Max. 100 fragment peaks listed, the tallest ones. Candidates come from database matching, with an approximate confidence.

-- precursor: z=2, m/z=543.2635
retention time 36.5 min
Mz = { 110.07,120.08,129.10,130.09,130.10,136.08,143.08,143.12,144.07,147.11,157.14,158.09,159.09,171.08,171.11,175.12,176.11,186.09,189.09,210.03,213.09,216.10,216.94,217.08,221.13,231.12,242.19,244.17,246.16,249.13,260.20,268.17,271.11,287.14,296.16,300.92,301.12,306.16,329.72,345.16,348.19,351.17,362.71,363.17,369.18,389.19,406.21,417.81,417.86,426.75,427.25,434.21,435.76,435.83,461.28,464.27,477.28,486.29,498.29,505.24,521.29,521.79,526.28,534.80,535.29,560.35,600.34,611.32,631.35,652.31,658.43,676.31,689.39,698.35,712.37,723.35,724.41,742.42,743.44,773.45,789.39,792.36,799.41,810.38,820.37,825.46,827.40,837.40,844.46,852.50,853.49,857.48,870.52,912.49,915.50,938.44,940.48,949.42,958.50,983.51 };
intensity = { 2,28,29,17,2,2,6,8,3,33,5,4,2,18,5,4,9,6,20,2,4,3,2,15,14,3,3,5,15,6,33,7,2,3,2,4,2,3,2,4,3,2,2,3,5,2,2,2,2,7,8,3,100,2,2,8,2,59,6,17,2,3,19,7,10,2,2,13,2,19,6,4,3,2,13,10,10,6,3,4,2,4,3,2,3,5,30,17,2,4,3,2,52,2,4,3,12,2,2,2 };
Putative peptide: FTNAFGSN[+0.9840]AR, probability 98%
Theoretical neutral mass: 1084.4938 Da | Share of listed intensity explained: 18% | Bond coverage: 7 of 9 | Precursor neutral mass: 1084.512 Da | Order taken from the database: G6-N8
Labelled peaks: immonium F (120.08); y(1)-NH3 (158.09); y(1) (175.12); a(2) (221.13); b(2)-H2O (231.12); y(2) (246.16); b(2) (249.13); b(3)-H2O (345.16); b(3) (363.17); a(4) (406.21); b(4) (434.21); y(5) (505.24); y(6) (652.31); y(7) (723.35); y(8)-NH3 (820.37); y(8) (837.40); y(9) (938.44)

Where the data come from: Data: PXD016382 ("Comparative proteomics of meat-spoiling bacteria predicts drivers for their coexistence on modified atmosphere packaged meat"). Sample conditions: material: bacterial cells; medium: meat simulation medium; time: exponential growth phase. Cleavage enzyme: trypsin. Run on Q Exactive HF-X, fragmented with HCD.